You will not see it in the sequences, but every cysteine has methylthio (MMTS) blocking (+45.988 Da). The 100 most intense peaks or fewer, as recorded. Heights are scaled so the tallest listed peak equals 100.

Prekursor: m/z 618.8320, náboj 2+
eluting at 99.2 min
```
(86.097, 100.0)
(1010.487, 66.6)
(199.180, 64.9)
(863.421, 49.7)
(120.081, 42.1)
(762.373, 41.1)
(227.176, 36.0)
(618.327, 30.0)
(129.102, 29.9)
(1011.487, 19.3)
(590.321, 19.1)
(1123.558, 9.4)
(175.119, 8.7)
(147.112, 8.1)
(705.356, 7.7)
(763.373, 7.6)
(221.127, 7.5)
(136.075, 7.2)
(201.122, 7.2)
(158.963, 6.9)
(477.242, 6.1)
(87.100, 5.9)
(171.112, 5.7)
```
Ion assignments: 175.119 = y1; 477.242 = y4; 590.321 = y5; 705.356 = y6; 762.373 = y7; 863.421 = y8; 1010.487 = y9; 1123.558 = y10; 227.176 = b2; 199.180 = a2; 86.097 = imm(L/I); 120.081 = imm(F); 87.100 = imm(L/I) M+1; 763.373 = y7 M+1; 1011.487 = y9 M+1
What it could be:
1. ILFTGDLNSTR: 99%
Precursor mass error: -1.3 ppm
Share of listed intensity explained: 83%
Cleavages seen: 8 of 10
Protein match: RNA exonuclease NGL1 (NGL1, Q08213)
Species: Saccharomyces cerevisiae

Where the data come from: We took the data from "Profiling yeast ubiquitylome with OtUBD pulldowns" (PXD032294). The origin of the sample is Saccharomyces cerevisiae. Conditions of this sample: material: whole cell lysate, affinity pulldown eluate; medium: YPD; time: mid-exponential phase. Digestion was done with trypsin. The mass spectrometer used for acquisition was Q Exactive.